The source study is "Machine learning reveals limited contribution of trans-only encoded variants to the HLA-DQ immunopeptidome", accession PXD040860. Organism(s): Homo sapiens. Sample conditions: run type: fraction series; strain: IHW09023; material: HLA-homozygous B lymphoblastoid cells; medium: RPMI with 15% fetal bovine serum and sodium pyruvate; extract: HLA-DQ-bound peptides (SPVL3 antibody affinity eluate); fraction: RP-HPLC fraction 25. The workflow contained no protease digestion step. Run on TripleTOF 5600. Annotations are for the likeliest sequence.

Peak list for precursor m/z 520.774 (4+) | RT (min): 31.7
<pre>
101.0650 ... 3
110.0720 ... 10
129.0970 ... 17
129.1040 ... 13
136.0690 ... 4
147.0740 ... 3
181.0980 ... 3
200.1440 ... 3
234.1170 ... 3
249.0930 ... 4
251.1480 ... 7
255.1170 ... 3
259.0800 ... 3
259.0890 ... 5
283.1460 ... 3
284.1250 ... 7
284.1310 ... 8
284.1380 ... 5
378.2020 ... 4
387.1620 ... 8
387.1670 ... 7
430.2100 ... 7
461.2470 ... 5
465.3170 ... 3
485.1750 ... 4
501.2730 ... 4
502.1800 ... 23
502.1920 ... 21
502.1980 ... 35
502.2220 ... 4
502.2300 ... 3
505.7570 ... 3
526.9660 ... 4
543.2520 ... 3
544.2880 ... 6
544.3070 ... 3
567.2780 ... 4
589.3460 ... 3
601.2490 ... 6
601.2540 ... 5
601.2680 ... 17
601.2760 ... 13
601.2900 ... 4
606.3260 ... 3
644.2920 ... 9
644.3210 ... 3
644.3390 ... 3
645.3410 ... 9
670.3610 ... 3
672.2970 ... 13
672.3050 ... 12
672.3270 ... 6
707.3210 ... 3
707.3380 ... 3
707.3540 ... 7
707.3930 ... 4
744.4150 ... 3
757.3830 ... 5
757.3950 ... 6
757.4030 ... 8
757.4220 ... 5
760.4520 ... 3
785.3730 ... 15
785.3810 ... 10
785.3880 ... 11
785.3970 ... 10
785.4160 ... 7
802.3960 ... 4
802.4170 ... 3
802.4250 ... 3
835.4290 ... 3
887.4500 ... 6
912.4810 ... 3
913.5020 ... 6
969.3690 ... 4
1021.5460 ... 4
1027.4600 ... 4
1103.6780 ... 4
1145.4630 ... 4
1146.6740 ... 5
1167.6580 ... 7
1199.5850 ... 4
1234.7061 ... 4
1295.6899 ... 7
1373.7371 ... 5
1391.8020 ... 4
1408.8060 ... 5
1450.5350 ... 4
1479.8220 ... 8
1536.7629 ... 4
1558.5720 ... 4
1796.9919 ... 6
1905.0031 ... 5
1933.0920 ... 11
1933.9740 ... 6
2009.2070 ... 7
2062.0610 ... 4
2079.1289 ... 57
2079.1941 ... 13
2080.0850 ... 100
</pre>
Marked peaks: y1 at 147.0740, y2 at 284.1380, y4 at 544.2880, y5 at 707.3540, y6 at 835.4290, y10 at 1295.6899, y11 at 1408.8060, y12 at 1479.8220, y13^3+ at 526.9660, b3 at 387.1620, b4 at 502.1920, b5 at 601.2540, b6 at 672.2970, b7 at 785.3810, b8 at 913.5020, b12 at 1373.7371, b13 at 1536.7629, b15 at 1796.9919, b16 at 1933.9740, b16^3+ at 645.3410, y11-17 at 1391.8020, b2-17 at 255.1170, b4-17 at 485.1750, b9-17^2+ at 505.7570, a7 at 757.3830, prec at 2080.0850, internal-KNFA at 461.2470, immonium H at 110.0720
Leading candidate: DRDDVALKNFAKYFLHQ
How sure: 99%
Mods: none | Formula: C95H142N26O27 | Calculated monoisotopic mass: 2079.0538 Da | Share of listed intensity explained: 35% | Measured neutral mass: 2079.067 Da